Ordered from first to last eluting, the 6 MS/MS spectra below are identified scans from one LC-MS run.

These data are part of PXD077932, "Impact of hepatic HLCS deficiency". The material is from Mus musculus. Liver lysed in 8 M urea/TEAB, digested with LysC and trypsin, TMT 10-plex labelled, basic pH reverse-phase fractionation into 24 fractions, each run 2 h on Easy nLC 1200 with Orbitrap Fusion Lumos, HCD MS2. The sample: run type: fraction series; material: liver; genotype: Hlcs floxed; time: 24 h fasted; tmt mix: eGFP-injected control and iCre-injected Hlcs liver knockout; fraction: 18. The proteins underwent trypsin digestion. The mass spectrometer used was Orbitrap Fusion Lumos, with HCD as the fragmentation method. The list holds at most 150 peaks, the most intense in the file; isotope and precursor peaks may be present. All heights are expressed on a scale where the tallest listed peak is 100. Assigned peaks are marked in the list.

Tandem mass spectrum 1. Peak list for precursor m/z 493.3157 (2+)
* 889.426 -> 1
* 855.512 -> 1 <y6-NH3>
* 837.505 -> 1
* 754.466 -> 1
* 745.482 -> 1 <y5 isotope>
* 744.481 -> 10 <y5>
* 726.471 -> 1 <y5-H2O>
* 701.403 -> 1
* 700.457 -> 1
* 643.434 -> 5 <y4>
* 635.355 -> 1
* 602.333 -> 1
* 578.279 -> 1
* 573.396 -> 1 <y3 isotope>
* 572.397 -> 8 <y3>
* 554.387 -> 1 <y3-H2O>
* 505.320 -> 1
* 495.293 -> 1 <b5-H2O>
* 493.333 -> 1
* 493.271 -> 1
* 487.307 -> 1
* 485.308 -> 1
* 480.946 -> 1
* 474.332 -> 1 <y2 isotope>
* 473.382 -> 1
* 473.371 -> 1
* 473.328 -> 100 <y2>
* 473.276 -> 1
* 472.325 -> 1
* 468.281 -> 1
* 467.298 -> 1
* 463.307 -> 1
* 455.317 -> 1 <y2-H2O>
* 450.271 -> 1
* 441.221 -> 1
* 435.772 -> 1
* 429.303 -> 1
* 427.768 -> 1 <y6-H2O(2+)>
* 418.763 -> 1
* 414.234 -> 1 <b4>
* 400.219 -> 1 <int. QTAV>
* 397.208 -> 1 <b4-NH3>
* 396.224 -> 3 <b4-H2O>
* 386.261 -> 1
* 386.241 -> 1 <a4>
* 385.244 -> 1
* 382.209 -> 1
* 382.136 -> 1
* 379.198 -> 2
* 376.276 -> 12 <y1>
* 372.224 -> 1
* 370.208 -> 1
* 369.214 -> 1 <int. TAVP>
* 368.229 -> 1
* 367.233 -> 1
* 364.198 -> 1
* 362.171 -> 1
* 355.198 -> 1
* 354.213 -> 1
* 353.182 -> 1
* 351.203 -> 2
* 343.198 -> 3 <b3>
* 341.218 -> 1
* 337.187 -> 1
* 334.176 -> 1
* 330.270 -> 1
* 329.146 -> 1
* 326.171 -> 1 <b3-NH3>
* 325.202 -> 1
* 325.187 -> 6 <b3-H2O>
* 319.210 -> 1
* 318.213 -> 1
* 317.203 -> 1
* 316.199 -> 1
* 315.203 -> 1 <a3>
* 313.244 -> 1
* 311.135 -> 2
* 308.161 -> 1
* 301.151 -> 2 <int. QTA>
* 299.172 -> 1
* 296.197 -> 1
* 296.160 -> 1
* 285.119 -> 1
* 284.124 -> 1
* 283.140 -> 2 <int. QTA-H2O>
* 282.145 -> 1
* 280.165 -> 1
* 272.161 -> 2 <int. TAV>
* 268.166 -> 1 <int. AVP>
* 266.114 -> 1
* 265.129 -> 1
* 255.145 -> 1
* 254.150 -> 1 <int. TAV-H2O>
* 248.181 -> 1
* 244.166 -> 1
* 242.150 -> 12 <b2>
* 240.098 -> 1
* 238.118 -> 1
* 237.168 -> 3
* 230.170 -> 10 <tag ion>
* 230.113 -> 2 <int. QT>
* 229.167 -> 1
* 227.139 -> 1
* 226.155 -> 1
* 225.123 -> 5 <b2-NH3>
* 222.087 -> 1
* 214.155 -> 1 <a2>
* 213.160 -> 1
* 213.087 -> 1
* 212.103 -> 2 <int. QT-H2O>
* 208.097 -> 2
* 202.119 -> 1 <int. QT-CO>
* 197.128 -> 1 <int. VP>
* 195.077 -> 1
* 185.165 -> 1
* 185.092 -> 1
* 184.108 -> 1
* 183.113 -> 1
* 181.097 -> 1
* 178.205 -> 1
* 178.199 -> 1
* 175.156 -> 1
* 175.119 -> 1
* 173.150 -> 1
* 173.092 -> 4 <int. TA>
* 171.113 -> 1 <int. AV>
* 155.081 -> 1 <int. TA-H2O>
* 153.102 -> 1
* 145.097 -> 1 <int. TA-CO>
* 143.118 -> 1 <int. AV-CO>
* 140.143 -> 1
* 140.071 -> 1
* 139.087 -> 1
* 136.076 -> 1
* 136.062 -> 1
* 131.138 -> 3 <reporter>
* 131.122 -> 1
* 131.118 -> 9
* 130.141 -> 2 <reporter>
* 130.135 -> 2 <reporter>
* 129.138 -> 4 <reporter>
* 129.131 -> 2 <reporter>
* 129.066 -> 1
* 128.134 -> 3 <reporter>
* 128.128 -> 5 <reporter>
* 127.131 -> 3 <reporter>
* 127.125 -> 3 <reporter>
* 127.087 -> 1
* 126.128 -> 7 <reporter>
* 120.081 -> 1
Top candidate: LQTAVPK[TMT6plex] (99%)
Calculated mass: 984.6171 Da | Precursor error: -0.2 ppm | Intensity explained: 78% | Protein match: Caldesmon 1 (Cald1, E9QA15) | Residues: 405-411 | Protein's organism: Mus musculus

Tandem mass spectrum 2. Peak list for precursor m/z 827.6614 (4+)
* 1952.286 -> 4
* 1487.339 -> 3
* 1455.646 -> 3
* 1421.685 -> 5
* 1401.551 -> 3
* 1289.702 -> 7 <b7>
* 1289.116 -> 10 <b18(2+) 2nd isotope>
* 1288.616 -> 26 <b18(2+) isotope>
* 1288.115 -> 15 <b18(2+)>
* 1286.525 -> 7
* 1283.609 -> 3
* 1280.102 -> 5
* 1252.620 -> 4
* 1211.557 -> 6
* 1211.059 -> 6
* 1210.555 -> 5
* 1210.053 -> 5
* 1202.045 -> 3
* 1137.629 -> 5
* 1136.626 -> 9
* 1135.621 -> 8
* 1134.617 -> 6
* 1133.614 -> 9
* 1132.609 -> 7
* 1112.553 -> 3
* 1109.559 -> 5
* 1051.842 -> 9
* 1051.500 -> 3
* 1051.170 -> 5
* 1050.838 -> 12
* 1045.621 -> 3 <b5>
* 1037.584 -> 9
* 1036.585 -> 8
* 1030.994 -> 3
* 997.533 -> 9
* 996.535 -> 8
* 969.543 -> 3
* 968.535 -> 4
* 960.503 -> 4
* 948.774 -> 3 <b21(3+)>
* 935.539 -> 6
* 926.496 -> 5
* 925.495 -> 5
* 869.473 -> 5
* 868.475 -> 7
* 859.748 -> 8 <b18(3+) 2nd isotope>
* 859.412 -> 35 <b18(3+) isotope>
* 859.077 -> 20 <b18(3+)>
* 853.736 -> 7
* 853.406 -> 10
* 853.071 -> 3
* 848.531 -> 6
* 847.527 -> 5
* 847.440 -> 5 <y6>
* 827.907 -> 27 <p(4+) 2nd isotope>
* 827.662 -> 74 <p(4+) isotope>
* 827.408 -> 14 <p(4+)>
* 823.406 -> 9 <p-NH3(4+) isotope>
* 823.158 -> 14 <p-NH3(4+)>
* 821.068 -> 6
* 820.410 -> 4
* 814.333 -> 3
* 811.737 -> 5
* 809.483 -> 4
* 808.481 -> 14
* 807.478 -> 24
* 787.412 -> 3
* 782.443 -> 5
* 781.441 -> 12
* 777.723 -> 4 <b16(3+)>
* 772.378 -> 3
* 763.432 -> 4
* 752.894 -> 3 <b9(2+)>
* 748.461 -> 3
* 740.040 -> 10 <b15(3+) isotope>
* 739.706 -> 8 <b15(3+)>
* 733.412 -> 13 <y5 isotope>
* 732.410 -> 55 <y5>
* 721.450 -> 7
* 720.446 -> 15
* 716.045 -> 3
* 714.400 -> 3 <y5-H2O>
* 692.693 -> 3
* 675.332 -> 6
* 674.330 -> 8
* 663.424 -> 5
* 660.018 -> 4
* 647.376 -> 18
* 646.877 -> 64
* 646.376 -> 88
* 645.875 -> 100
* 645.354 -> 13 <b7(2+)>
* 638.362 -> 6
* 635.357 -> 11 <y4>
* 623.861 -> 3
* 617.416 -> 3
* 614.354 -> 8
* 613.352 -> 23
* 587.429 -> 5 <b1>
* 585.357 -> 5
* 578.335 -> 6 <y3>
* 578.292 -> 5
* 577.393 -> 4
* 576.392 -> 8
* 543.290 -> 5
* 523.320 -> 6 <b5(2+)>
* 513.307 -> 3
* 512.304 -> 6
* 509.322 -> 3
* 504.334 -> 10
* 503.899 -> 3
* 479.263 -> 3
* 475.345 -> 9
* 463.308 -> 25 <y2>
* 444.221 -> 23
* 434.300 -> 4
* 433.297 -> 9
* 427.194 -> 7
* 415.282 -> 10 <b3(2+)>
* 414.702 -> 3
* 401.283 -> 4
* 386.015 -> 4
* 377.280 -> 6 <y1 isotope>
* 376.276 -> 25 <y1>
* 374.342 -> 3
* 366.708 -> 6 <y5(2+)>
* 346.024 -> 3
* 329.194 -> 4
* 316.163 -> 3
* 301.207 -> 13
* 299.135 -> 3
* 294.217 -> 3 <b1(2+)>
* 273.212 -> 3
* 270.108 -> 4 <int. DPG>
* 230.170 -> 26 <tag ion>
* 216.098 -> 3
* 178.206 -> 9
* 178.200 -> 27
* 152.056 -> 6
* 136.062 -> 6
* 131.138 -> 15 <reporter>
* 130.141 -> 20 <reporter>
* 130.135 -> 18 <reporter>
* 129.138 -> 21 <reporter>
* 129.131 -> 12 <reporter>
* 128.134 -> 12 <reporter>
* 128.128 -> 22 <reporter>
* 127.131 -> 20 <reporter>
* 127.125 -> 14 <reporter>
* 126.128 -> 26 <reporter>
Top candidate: [TMT6plex]-K[TMT6plex]IESEEDTNQERSPDNEDPGDSK[TMT6plex] selected as M+1 (99%)
Calculated mass: 3305.6104 Da | Intensity explained: 43% | Protein match: Golgi phosphoprotein 3-like (Golph3l, Q8R088) | Residues: 20-42 | Protein's organism: Mus musculus

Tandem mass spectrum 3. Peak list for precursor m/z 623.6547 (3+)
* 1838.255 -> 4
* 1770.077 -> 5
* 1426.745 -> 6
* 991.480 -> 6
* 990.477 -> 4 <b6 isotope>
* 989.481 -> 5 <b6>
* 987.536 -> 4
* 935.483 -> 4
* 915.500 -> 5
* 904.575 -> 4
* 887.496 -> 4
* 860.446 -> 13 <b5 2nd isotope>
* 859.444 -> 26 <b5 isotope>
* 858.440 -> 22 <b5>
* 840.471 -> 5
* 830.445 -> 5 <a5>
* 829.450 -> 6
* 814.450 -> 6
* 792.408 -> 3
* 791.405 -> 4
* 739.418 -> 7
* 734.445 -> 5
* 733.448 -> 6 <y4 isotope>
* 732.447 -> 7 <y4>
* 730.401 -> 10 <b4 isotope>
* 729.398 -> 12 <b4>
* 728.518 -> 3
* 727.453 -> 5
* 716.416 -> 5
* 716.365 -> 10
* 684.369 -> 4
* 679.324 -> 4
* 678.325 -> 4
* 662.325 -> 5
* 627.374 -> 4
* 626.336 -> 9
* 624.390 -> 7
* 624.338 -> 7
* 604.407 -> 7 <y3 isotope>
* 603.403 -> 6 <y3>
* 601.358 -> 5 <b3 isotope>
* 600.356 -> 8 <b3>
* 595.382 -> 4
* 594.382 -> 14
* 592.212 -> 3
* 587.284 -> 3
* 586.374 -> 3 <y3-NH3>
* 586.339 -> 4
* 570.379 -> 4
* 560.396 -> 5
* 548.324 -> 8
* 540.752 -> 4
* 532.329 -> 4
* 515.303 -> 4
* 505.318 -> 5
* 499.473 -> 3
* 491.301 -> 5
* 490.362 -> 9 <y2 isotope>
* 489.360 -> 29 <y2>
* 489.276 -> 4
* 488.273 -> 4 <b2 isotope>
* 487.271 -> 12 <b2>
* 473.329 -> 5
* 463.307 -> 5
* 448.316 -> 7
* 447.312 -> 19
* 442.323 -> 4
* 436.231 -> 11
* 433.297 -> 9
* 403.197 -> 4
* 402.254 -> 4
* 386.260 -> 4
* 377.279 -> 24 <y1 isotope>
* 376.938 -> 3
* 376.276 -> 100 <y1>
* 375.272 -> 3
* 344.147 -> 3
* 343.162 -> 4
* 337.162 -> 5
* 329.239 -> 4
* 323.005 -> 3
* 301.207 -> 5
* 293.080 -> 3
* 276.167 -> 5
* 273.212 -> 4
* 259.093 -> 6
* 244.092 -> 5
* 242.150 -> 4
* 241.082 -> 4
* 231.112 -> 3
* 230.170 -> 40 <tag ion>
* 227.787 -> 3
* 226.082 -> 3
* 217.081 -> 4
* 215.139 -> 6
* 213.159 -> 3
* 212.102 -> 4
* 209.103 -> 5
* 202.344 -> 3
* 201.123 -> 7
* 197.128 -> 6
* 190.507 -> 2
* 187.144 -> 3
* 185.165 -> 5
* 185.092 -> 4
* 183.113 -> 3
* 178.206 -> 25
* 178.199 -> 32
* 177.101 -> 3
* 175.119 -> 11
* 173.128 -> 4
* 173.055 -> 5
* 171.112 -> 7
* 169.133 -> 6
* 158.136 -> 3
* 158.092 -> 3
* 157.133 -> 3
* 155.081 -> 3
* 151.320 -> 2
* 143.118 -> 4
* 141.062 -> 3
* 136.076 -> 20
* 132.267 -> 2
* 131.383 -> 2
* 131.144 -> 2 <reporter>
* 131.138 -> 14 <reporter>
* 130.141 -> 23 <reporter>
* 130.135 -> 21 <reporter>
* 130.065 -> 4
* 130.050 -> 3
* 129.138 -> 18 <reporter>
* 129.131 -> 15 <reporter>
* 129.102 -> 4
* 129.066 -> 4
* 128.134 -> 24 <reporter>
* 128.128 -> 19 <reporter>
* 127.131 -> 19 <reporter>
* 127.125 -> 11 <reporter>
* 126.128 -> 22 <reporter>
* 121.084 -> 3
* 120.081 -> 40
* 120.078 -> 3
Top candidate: [TMT6plex]-QELEEMM[Oxidation]ENLK[TMT6plex] selected as M+1 (95%)
Calculated mass: 1866.9473 Da | Intensity explained: 47% | Protein match: UDP-glucuronosyltransferase (Ugt1a5, B2RT14) | Residues: 83-93 | Protein's organism: Mus musculus

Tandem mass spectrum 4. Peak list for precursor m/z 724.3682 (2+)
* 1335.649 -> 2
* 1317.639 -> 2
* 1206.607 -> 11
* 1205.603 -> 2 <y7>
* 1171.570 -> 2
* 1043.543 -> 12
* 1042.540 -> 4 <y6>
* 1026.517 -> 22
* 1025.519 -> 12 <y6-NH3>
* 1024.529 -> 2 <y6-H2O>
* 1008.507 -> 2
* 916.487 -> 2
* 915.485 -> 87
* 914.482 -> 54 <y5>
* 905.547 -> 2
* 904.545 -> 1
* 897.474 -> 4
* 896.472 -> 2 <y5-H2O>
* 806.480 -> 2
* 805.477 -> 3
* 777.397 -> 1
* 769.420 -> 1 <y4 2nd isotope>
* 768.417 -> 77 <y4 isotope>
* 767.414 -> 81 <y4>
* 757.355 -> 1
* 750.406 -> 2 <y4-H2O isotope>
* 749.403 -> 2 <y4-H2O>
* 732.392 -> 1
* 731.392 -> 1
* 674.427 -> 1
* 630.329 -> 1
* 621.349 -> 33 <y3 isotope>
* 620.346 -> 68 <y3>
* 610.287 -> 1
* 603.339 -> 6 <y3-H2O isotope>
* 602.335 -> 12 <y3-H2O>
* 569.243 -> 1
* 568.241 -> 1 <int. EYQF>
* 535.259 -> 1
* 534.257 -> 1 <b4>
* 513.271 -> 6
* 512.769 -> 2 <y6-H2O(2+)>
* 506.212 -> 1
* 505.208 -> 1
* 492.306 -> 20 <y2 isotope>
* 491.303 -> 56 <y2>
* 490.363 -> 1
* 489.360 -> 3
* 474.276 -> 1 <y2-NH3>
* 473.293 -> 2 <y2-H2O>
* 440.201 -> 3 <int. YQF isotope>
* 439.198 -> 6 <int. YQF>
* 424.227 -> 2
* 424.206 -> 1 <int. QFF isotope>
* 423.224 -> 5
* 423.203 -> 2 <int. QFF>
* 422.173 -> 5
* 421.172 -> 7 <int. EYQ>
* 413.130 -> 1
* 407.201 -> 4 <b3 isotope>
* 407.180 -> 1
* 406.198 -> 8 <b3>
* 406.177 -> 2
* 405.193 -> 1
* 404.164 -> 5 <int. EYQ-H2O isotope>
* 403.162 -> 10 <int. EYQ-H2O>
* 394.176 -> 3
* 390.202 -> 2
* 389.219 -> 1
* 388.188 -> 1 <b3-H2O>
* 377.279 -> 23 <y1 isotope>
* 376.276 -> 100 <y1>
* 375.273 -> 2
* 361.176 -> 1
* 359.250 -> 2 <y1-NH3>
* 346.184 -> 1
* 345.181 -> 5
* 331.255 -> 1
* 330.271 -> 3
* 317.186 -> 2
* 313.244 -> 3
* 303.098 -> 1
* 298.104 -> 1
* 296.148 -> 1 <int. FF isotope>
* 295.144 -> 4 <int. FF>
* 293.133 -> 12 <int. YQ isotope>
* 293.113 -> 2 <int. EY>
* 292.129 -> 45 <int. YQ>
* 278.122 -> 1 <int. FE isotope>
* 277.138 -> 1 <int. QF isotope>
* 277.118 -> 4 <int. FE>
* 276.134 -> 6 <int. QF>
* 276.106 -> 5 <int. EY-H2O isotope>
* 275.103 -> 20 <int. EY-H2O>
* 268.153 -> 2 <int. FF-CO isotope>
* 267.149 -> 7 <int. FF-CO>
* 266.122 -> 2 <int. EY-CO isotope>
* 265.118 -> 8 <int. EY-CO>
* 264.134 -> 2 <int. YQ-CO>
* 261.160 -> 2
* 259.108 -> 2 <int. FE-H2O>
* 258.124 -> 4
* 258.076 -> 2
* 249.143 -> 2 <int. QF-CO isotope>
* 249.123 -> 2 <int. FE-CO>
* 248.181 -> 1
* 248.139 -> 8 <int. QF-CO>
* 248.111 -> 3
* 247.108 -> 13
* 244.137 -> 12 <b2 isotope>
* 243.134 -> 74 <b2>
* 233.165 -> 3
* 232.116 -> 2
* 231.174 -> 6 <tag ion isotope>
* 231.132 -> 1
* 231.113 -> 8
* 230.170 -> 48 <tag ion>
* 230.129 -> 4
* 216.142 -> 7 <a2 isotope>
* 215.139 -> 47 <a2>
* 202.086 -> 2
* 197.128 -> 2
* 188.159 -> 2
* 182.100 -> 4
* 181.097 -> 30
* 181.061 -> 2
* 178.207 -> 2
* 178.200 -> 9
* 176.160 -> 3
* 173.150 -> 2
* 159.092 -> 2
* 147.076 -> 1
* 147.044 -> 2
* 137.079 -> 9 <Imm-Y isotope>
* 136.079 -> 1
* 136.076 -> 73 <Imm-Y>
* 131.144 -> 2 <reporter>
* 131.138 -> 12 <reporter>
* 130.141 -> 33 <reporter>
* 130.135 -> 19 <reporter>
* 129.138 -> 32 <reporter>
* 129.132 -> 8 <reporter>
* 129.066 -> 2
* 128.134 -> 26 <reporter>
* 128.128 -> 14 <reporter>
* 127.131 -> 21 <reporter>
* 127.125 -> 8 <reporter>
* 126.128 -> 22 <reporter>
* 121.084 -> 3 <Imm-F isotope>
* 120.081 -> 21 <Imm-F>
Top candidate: IEYQFFEDK[TMT6plex] (99%)
Calculated mass: 1446.7234 Da | Precursor error: -1.1 ppm | Intensity explained: 79% | Protein match: UDP-glucose:glycoprotein glucosyltransferase 1 (Uggt1, Q6P5E4) | Residues: 964-972 | Protein's organism: Mus musculus

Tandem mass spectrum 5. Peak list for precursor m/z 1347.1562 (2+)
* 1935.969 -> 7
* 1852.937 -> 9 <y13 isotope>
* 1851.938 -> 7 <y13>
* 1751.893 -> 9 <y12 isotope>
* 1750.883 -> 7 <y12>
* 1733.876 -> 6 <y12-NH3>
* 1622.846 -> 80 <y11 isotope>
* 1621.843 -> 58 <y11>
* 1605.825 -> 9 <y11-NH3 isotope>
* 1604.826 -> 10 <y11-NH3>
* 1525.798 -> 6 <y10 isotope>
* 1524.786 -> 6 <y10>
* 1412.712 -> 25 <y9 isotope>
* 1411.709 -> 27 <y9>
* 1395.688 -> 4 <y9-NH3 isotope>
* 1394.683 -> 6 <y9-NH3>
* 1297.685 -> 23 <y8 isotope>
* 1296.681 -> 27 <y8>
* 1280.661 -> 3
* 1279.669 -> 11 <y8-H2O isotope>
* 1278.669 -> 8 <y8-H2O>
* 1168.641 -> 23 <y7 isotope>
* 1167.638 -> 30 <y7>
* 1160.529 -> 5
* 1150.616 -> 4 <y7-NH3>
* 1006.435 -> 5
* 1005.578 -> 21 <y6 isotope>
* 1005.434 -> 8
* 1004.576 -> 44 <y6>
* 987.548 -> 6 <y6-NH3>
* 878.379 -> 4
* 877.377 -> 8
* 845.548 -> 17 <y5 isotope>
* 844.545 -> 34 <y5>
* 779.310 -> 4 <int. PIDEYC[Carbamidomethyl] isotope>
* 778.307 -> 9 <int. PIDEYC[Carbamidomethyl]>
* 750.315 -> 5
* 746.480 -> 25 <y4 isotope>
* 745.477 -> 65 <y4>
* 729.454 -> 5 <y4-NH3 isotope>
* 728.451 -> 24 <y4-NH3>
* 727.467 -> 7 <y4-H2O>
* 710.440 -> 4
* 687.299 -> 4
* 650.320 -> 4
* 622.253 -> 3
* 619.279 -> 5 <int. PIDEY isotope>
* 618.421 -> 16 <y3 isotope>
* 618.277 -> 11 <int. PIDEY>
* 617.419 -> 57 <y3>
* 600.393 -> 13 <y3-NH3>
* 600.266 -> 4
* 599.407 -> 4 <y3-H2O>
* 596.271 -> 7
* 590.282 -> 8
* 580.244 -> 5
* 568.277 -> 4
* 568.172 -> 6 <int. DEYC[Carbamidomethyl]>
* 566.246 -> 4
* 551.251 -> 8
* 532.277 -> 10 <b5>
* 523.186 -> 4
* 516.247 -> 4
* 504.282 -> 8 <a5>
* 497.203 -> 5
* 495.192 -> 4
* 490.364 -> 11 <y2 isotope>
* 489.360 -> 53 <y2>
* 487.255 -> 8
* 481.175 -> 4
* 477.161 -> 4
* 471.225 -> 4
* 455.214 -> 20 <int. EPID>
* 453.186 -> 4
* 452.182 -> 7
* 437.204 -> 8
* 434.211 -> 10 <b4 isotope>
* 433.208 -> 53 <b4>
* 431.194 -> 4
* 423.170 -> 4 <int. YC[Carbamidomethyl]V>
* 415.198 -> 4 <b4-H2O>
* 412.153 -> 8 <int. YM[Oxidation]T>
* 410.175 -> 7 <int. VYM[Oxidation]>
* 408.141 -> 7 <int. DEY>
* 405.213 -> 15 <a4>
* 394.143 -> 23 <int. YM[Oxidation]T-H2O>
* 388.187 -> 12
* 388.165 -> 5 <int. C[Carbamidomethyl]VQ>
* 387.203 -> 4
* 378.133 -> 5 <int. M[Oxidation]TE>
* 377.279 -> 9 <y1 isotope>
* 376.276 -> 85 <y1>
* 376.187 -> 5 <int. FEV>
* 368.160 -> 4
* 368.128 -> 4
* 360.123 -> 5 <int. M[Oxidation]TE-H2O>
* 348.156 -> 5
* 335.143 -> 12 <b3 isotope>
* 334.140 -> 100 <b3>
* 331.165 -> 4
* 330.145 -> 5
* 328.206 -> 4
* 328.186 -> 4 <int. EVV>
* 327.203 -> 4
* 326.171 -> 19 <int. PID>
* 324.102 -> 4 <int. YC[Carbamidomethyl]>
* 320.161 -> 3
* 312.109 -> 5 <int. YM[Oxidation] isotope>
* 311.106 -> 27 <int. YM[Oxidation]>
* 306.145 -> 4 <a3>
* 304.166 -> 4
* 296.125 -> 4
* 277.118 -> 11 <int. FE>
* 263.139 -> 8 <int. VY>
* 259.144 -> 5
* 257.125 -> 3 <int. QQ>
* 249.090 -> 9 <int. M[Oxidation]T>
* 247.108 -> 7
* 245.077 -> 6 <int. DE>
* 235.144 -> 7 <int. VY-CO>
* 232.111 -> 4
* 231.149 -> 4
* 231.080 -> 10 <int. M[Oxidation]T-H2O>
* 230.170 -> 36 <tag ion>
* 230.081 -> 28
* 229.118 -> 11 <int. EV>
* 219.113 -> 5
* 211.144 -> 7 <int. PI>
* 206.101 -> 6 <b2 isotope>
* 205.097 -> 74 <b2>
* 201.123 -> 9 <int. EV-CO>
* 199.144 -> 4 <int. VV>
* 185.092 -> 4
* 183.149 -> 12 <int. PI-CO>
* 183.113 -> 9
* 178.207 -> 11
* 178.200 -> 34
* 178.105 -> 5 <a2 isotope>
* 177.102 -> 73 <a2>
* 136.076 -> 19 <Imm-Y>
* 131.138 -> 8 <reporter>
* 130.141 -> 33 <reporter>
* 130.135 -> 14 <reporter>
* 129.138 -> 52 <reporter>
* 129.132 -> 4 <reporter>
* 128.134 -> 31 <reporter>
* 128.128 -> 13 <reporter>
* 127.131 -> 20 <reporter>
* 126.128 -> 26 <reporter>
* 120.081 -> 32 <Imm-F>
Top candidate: GFEVVYM[Oxidation]TEPIDEYC[Carbamidomethyl]VQQLK[TMT6plex] (99%)
Calculated mass: 2692.2967 Da | Precursor error: +0.4 ppm | Intensity explained: 85% | Protein match: Heat shock protein HSP 90-beta (Hsp90ab1, P11499) | Residues: 507-526 | Protein's organism: Mus musculus

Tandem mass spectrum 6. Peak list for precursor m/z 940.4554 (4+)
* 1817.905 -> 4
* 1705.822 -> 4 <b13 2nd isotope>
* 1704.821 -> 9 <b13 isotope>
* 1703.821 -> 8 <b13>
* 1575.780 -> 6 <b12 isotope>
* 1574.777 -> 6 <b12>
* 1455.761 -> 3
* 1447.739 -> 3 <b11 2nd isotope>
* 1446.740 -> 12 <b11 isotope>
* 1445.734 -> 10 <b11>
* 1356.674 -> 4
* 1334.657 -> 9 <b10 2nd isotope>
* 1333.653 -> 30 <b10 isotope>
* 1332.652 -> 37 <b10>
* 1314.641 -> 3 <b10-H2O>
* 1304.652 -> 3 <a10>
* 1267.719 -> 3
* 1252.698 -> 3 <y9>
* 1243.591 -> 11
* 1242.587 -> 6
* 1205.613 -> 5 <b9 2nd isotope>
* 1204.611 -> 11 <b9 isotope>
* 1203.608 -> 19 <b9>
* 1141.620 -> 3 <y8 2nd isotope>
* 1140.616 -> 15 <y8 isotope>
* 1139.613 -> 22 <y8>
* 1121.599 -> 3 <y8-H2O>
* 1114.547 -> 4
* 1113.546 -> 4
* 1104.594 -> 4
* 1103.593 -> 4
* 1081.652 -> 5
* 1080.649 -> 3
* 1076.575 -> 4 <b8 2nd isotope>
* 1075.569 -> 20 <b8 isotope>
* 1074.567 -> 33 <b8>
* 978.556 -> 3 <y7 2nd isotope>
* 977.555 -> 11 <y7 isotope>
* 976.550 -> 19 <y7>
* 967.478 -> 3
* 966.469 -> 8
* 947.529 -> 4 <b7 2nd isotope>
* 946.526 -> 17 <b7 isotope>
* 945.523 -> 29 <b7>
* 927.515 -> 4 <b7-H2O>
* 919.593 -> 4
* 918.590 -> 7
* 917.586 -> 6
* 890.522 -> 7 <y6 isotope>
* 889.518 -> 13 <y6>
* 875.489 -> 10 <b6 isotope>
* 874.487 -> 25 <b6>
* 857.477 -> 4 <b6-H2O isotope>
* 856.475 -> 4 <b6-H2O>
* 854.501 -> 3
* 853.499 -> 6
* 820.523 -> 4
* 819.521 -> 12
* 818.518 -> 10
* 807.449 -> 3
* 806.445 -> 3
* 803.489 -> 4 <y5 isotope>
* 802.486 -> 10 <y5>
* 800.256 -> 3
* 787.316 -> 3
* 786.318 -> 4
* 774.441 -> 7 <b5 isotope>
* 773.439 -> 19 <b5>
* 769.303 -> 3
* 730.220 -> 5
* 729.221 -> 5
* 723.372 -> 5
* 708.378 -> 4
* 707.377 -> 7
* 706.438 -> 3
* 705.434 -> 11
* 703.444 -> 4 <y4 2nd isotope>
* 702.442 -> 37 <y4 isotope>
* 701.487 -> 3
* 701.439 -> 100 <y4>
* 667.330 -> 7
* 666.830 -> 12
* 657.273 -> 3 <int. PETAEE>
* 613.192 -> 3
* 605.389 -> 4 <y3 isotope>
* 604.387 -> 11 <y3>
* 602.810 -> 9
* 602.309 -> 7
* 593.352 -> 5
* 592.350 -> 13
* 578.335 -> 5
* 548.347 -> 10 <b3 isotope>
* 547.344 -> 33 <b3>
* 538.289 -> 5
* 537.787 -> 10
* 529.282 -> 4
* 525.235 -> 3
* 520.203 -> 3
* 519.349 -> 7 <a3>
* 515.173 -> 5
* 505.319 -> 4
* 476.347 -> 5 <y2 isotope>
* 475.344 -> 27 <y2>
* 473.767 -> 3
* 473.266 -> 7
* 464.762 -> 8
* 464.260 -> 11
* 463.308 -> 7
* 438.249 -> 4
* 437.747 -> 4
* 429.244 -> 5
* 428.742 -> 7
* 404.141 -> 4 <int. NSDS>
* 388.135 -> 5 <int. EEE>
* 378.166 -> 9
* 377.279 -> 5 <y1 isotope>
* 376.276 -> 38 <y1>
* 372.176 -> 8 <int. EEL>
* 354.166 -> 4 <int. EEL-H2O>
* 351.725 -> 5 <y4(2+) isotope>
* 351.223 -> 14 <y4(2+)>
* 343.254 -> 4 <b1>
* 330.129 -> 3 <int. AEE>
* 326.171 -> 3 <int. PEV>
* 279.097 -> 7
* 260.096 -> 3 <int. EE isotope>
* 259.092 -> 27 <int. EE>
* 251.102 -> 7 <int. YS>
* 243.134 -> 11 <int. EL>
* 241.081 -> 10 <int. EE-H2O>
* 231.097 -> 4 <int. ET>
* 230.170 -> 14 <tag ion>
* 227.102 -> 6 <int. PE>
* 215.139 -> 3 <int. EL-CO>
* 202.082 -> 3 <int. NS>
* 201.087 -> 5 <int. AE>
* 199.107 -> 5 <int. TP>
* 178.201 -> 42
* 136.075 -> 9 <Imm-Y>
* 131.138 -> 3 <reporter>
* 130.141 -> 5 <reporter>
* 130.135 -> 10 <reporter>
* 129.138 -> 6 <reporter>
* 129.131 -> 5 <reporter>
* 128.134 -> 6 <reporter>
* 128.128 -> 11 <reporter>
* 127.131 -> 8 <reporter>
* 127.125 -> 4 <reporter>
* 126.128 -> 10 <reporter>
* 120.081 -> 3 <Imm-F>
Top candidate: [TMT6plex]-IGFPETAEEELEEIASENSDSIYSSTPEVK[TMT6plex] (90%)
Calculated mass: 3757.8351 Da | Precursor error: -11.3 ppm | Intensity explained: 71% | Protein match: Serine-threonine kinase receptor-associated protein (Strap, Q9Z1Z2) | Residues: 320-349 | Protein's organism: Mus musculus